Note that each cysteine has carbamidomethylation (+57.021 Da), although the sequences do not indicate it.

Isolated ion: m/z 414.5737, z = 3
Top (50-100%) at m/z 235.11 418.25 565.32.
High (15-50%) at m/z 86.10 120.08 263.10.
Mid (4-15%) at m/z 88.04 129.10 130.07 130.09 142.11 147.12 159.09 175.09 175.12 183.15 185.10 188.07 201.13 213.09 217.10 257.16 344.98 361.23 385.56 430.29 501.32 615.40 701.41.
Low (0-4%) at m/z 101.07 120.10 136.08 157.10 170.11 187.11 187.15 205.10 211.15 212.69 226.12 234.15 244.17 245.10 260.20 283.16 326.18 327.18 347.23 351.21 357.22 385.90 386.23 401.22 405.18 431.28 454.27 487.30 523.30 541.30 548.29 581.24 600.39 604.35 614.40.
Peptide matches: {"SPDKIPWSALK": "uncertain, 60%"}
Peak identities: 147.12 -> y_1, 260.20 -> y_2, 604.35 -> y_5, 701.41 -> y_6, 351.21 -> y_6++, 185.10 -> b_2, 541.30 -> b_5, 548.29 -> b_10++, 129.10 -> y_1-H2O, 130.09 -> y_1-NH3, 201.13 -> y_4-NH3++, 523.30 -> b_5-H2O, 157.10 -> a_2, 86.10 -> immonium L/I, 88.04 -> immonium D, 159.09 -> immonium W

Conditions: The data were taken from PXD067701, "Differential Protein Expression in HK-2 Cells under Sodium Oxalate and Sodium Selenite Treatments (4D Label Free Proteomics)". The sample under study is from Homo sapiens. The sample: strain: HK-2; material: cells; treatment: sodium oxalate. The digestion used trypsin. How were the spectra acquired? On Q Exactive, using HCD.